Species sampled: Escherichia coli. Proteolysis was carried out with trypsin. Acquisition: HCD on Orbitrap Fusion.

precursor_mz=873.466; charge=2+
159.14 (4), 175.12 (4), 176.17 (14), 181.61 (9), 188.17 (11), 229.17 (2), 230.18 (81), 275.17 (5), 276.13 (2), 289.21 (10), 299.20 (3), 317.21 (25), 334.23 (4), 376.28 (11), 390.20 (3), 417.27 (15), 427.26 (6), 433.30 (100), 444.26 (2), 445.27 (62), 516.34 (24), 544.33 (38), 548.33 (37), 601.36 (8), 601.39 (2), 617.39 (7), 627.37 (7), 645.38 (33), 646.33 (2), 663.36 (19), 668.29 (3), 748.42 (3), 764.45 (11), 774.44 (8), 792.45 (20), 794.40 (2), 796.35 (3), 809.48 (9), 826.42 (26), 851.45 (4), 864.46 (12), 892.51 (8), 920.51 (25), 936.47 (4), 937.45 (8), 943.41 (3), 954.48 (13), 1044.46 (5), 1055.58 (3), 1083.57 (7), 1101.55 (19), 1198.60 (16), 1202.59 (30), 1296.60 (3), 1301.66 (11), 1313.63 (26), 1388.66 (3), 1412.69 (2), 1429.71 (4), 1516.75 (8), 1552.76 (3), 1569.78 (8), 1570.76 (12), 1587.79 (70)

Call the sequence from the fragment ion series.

For precursor m/z 873.466 and charge 2+: neutral mass 1744.917 Da.

y series from the C-terminal end, starting value H2O + H+ (19.018):
y1 376.28: +357.26 = K(+229.16)
y2 433.30: +57.02 = G
y3 548.33: +115.03 = D
y4 663.36: +115.03 = D
y5 826.42: +163.06 = Y
y6 954.48: +128.06 = Q
y7 1101.55: +147.07 = F
y8 1202.59: +101.04 = T
y9 1301.66: +99.07 = V
y10 1429.71: +128.05 = Q
From: last y ion; to: whole peptide (MH+); difference: 316.21 = S with the terminal +229.16

Beginning at a proton (1.007), read the b ions from the N-terminus:
b1 317.21: +316.20 = S with the terminal +229.16
b2 445.27: +128.06 = Q
b3 544.33: +99.06 = V
b4 645.38: +101.05 = T
b5 792.45: +147.07 = F
b6 920.51: +128.06 = Q
b7 1083.57: +163.06 = Y
b8 1198.60: +115.03 = D
b9 1313.63: +115.03 = D
What is left from the last b ion to MH+ less water: 414.28 = a gap, perhaps G + K(+229.16)

For the matched peptide, (tmt)-SQVTFQYDDGK(tmt), the calculated mass is 1744.904 Da.

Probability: 0.99
Matched peaks: y1 (376.28); y2 (433.30); y3 (548.33); y4 (663.36); y5 (826.42); y6 (954.48); y7 (1101.55); y8 (1202.59); y9 (1301.66); y10 (1429.71); b1 (317.21); b2 (445.27); b3 (544.33); b4 (645.38); b5 (792.45); b6 (920.51); b7 (1083.57); b8 (1198.60); b9 (1313.63); y4-NH3 (646.33); y6-H2O (936.47); y6-NH3 (937.45); y10-NH3 (1412.69); b2-H2O (427.26); b4-H2O (627.37); b5-H2O (774.44); b9-NH3 (1296.60); a1 (289.21); a2 (417.27); a3 (516.34); a4 (617.39); a5 (764.45); a6 (892.51); a7 (1055.58); prec-H2O++ (864.46); internal FQ (276.13)